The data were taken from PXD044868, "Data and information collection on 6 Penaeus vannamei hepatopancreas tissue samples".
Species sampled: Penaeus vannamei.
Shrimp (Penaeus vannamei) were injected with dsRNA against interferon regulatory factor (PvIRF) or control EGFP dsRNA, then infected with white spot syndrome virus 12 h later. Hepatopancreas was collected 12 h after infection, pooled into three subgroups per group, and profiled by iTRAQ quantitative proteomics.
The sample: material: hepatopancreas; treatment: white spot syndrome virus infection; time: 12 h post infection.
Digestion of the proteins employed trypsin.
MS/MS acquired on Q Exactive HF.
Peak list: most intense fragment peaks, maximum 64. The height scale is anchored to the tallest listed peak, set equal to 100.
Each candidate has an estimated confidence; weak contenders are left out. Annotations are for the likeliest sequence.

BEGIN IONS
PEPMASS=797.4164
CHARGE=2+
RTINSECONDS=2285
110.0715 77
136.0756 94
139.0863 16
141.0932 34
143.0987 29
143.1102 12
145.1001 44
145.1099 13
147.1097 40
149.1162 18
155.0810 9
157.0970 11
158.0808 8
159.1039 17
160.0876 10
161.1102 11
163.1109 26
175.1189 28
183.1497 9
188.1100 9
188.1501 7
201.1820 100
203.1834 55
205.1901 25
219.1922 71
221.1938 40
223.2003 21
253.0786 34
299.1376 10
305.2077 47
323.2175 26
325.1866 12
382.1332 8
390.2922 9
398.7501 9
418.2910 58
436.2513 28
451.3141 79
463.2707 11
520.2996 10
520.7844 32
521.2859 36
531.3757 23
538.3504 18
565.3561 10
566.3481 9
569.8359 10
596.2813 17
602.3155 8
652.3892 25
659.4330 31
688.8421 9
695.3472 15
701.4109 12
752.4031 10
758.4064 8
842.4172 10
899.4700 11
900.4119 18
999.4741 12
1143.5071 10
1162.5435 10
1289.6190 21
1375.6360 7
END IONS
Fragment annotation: y1 451.3141, y2 566.3481, y4 752.4031, y5 899.4700, b1 436.2513, b2 596.2813, b3 695.3472, b4 842.4172, b7 1143.5071
Proposed peptide: (itraq8)-MC(cam)VFGEDK(itraq8)
Certainty: 80%